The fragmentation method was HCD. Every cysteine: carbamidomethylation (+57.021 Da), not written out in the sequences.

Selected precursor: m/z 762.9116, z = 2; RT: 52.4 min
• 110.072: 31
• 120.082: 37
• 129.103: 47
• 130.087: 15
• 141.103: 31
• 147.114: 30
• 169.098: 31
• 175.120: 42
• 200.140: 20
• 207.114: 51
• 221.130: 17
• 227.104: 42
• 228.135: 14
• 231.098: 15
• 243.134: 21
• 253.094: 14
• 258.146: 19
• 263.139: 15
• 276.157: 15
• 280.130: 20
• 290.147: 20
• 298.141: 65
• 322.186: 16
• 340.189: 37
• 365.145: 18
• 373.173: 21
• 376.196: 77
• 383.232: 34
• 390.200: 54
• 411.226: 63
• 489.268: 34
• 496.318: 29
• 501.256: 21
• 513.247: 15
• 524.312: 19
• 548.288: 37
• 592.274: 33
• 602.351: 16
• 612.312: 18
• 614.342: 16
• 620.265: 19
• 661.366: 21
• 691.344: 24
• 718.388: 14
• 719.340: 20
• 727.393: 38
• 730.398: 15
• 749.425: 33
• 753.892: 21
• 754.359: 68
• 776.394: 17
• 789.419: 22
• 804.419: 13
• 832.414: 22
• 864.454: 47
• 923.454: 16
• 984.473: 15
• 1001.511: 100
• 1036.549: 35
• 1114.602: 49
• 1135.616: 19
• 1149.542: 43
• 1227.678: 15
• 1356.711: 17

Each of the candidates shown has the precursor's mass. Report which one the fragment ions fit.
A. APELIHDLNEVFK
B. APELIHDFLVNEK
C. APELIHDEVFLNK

Candidate B: APELIHDFLVNEK. How many b and y ions does each candidate match? 16 for A, 23 for B and 16 for C.

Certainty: 99%
Peak identities: y8 1001.511 | b3 298.141 | b4 411.226 | y3 390.200 | y9 1114.602 | y7 864.454 | y1-H2O 129.103 | int(PE) 227.104 | y12^2+ 727.393 | imm. F 120.082 | int(PEL) 340.189 | b9 1036.549 | a4 383.232 | y4 489.268 | y6 749.425 | b2 169.098 | a2 141.103 | imm. H 110.072 | y1 147.114 | a5 496.318 | precursor-H2O^2+ 753.892 | y8^2+ 501.256 | y3-NH3 373.173 | int(EL) 243.134 | b6 661.366 | b3-H2O 280.130 | y2-H2O 258.146 | b10 1135.616 | b5 524.312 | b7 776.394 | y11 1356.711 | b6-H2O^2+ 322.186 | y10^2+ 614.342 | b8 923.454 | y5 602.351 | y8-NH3 984.473 | y10 1227.678 | y2 276.157 | y1-NH3 130.087 | int(IHDF) 513.247 | y12-H2O^2+ 718.388 | int(HD) 253.094